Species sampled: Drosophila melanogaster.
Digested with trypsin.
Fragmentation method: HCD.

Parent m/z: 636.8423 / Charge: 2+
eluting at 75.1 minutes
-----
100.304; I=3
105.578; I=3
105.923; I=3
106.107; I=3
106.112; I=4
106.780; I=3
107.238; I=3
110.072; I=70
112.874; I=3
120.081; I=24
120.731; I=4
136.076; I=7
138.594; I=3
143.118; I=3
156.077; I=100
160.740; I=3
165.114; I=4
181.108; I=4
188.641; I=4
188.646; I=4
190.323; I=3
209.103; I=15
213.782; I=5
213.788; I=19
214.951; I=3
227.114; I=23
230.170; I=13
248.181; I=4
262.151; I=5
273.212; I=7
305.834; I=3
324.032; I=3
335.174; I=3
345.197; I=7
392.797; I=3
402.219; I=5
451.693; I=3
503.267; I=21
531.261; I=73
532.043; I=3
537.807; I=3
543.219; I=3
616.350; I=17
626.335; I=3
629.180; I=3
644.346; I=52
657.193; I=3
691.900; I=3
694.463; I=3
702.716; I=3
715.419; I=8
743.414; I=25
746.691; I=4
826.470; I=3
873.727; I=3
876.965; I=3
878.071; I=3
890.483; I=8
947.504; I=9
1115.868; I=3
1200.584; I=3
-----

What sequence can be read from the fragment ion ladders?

The precursor at m/z 636.8423 with charge 2+ has a neutral mass of 1271.670 Da.

b fragments, read from the N-terminus, starting with one proton (1.007):
b1 345.197: +344.190 = D with the terminal +229.16
b2 402.219: +57.022 = G
b3 531.261: +129.042 = E
b4 644.346: +113.085 = L/I
b5 743.414: +99.068 = V
b6 890.483: +147.069 = F
b7 947.504: +57.021 = G
MH+ less water exceeds the last b ion by 307.16, corresponding to unidentified residues

Putting the steps together: [TMT6plex]-DGELVFG(307.16 Da). This is not a full sequence. Leu and Ile weigh the same, so both are written L.

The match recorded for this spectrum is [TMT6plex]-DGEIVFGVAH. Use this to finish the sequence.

Gap 307.16 -> VAH (307.164)
Whole peptide: calculated 1271.671 Da, measured 1271.670.

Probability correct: 0.99
Peak annotations:
- y1, 156.077
- y2, 227.114
- b1, 345.197
- b2, 402.219
- b3, 531.261
- b4, 644.346
- b5, 743.414
- b6, 890.483
- b7, 947.504
- y2-H2O, 209.103
- b4-H2O, 626.335
- a3, 503.267
- a4, 616.350
- a5, 715.419
- H immonium, 110.072
- F immonium, 120.081
- whole tag, 230.170